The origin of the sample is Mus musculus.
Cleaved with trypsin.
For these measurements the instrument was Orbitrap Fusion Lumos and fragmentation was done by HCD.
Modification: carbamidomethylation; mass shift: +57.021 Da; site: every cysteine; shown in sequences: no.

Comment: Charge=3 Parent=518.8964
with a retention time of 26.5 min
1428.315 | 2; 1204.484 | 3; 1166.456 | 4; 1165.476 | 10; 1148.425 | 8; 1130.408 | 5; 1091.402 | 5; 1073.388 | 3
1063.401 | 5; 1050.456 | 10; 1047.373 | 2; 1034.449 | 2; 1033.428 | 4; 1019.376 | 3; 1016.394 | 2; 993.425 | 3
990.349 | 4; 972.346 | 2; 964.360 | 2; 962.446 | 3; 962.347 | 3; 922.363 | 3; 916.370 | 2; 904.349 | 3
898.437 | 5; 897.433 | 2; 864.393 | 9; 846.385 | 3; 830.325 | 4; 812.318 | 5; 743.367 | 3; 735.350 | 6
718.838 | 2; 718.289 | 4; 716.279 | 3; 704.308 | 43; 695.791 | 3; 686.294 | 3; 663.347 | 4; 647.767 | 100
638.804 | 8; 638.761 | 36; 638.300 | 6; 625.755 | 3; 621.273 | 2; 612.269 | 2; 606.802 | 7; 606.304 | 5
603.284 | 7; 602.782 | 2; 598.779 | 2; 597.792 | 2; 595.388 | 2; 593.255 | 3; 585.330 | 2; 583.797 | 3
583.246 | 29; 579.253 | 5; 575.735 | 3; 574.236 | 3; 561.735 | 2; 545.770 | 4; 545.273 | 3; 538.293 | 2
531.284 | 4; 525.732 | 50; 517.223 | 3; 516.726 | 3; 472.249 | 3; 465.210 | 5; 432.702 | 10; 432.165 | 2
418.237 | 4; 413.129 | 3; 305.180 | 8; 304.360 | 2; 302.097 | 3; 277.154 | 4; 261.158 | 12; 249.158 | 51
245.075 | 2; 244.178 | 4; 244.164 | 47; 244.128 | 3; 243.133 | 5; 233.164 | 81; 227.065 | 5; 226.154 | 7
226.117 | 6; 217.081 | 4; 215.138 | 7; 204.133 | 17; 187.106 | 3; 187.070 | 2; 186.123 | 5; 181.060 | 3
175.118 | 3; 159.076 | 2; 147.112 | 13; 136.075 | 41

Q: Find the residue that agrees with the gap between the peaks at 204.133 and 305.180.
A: Observed difference: 101.047. Matching residue: threonine (T). Residue mass: 101.048.

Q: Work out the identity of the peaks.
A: 147.112 -> y1, 159.076 -> internal TG, 186.123 -> y2-H2O, 187.070 -> internal GE, 187.106 -> y2-NH3, 204.133 -> y2, 215.138 -> internal LE-CO, 217.081 -> internal ED-CO, 227.065 -> internal ED-H2O, 233.164 -> a2, 243.133 -> internal LE, 245.075 -> internal ED, 261.158 -> b2, 302.097 -> internal EDG, 305.180 -> y3, 432.702 -> y7^2, 465.210 -> y4, 516.726 -> y9-H2O^2, 517.223 -> y9-NH3^2, 525.732 -> y9^2, 574.236 -> y10-H2O^2, 579.253 -> y5, 583.246 -> y10^2, 625.755 -> b10^2, 638.761 -> y11-H2O^2, 647.767 -> y11^2, 695.791 -> b12-H2O^2, 704.308 -> y12^2, 735.350 -> y6, 846.385 -> y7-H2O, 864.393 -> y7, 1033.428 -> y9-NH3, 1050.456 -> y9, 1165.476 -> y10

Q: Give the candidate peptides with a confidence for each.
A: {"FLEDGEERNCTGK": "very strong"}

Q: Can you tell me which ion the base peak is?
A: You are looking at y11^2 at m/z 647.767, which corresponds to the last 11 residues (EDGEERNCTGK), charge 2+.